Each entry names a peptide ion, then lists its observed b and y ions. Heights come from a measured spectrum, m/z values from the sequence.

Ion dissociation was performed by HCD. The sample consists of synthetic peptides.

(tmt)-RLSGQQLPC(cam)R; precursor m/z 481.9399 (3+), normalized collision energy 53
	(168.078,1) [y2^2]
	(175.119,100) [y1]
	(193.639,27) [b1^2]
	(216.605,8) [y3^2]
	(273.147,2) [y4^2]
	(293.697,5) [b3^2]
	(322.208,18) [b4^2]
	(335.150,30) [y2]
	(386.237,27) [b5^2]
	(432.202,64) [y3]
	(450.267,13) [b6^2]
	(499.355,1) [b2]
	(545.286,12) [y4]
	(643.409,25) [b4]
	(673.345,3) [y5]
	(771.467,13) [b5]
	(899.526,3) [b6]

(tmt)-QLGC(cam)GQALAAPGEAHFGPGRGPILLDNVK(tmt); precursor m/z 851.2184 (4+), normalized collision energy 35
	(120.081,4) [F immonium]
	(358.229,13) [b1]
	(376.276,30) [y1]
	(471.313,14) [b2]
	(475.344,7) [y2]
	(528.334,17) [b3]
	(589.387,33) [y3]
	(617.026,4) [y15^3]
	(688.365,31) [b4]
	(702.727,2) [y18^3]
	(704.414,14) [y4]
	(735.078,27) [y19^3]
	(745.386,14) [b5]
	(754.462,10) [y12^2]
	(758.757,5) [y20^3]
	(782.436,4) [y21^3]
	(782.972,39) [y13^2]
	(817.498,8) [y5]
	(856.506,34) [y14^2]
	(873.445,37) [b6]
	(925.036,19) [y15^2]
	(930.582,4) [y6]
	(938.495,1) [b26^3]
	(944.482,81) [b7]
	(960.555,19) [y16^2]
	(1009.533,2) [b28^3]
	(1015.548,1) [y28^3]
	(1025.076,5) [y17^2]
	(1053.587,14) [y18^2]
	(1057.566,20) [b8]
	(1102.113,100) [y19^2]
	(1128.603,31) [b9]
	(1137.631,27) [y20^2]
	(1173.150,24) [y21^2]
	(1199.640,30) [b10]
	(1229.692,7) [y22^2]
	(1265.211,4) [y23^2]
	(1553.794,2) [b14]
	(1564.937,2) [y13]

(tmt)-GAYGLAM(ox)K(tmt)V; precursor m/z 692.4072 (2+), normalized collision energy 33
	(287.192,4) [b1]
	(358.229,9) [b2]
	(475.344,4) [y2]
	(521.292,6) [b3]
	(578.314,4) [b4]
	(622.380,2) [y3]
	(633.868,4) [b8^2]
	(691.398,6) [b5]
	(693.417,100) [y4]
	(762.435,4) [b6]
	(863.522,2) [y6]
	(1026.586,1) [y7]

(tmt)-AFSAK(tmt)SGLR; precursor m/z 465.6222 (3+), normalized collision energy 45
	(175.119,100) [y1]
	(288.203,6) [y2]
	(301.207,29) [b1]
	(345.224,4) [y3]
	(432.257,9) [y4]
	(448.276,17) [b2]
	(474.295,7) [y7^2]
	(482.305,18) [b5^2]
	(525.821,12) [b6^2]
	(535.308,18) [b3]
	(547.830,9) [y8^2]
	(554.332,19) [b7^2]
	(606.345,10) [b4]
	(610.874,10) [b8^2]
	(947.584,4) [y7]
	(1094.652,3) [y8]

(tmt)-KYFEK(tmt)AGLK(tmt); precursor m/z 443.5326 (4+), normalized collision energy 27
	(245.184,4) [y2^2]
	(334.702,2) [b3^2]
	(376.276,67) [y1]
	(385.571,4) [b5^3]
	(399.223,7) [b4^2]
	(409.250,2) [b6^3]
	(417.601,6) [y7^3]
	(428.257,2) [b7^3]
	(487.842,68) [y5^2]
	(489.360,27) [y2]
	(521.328,100) [b2]
	(546.381,51) [y3]
	(552.363,71) [y6^2]
	(577.852,27) [b5^2]
	(613.371,7) [b6^2]
	(617.418,24) [y4]
	(625.897,29) [y7^2]
	(641.882,19) [b7^2]
	(668.397,15) [b3]

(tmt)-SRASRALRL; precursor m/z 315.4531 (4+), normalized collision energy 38
	(132.102,12) [y1]
	(237.155,45) [b2^2]
	(263.163,44) [b5^3]
	(272.674,21) [b3^2]
	(286.842,13) [b6^3]
	(288.203,100) [y2]
	(314.716,2) [y5^2]
	(316.190,23) [b4^2]
	(317.202,32) [b1]
	(358.232,24) [y6^2]
	(376.570,2) [b8^3]
	(393.751,41) [y7^2]
	(401.287,45) [y3]
	(429.759,5) [b6^2]
	(472.324,43) [y4]
	(486.301,19) [b7^2]
	(544.340,3) [b3]
	(631.372,6) [b4]

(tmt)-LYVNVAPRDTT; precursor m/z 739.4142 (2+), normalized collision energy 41
	(120.066,6) [y1]
	(221.113,3) [y2]
	(343.254,83) [b1]
	(506.318,61) [b2]
	(571.848,6) [b8^2]
	(589.294,25) [y5]
	(605.386,37) [b3]
	(629.361,14) [b9^2]
	(660.331,16) [y6]
	(719.429,100) [b4]
	(759.400,9) [y7]
	(818.497,36) [b5]
	(873.442,15) [y8]
	(889.534,26) [b6]
	(972.511,19) [y9]
	(1135.574,23) [y10]

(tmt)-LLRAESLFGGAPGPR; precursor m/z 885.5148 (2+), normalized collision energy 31
	(175.119,30) [y1]
	(272.172,8) [y2]
	(343.254,33) [b1]
	(426.246,54) [y4]
	(456.338,11) [b2]
	(554.305,10) [y6]
	(611.326,9) [y7]
	(612.439,33) [b3]
	(637.377,11) [b10^2]
	(657.849,12) [y13^2]
	(672.896,27) [b11^2]
	(683.477,11) [b4]
	(714.391,15) [y14^2]
	(749.933,25) [b13^2]
	(798.459,37) [b14^2]
	(812.519,68) [b5]
	(871.478,24) [y9]
	(958.510,73) [y10]
	(1087.553,15) [y11]
	(1158.590,63) [y12]
	(1273.747,12) [b10]
	(1314.691,10) [y13]
	(1344.784,100) [b11]
	(1498.858,16) [b13]
	(1595.911,30) [b14]

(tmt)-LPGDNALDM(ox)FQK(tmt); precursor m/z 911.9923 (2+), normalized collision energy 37
	(343.254,100) [b1]
	(376.276,32) [y1]
	(440.307,2) [b2]
	(497.328,3) [b3]
	(504.334,21) [y2]
	(549.297,3) [y7^2]
	(612.355,32) [b4]
	(651.403,20) [y3]
	(726.398,8) [b5]
	(740.869,4) [y11^2]
	(797.435,10) [b6]
	(798.438,8) [y4]
	(910.520,6) [b7]
	(913.465,5) [y5]
	(1025.547,21) [b8]
	(1026.549,6) [y6]
	(1097.586,1) [y7]
	(1172.582,1) [b9]
	(1211.629,2) [y8]
	(1319.650,5) [b10]
	(1383.678,3) [y10]
	(1480.730,6) [y11]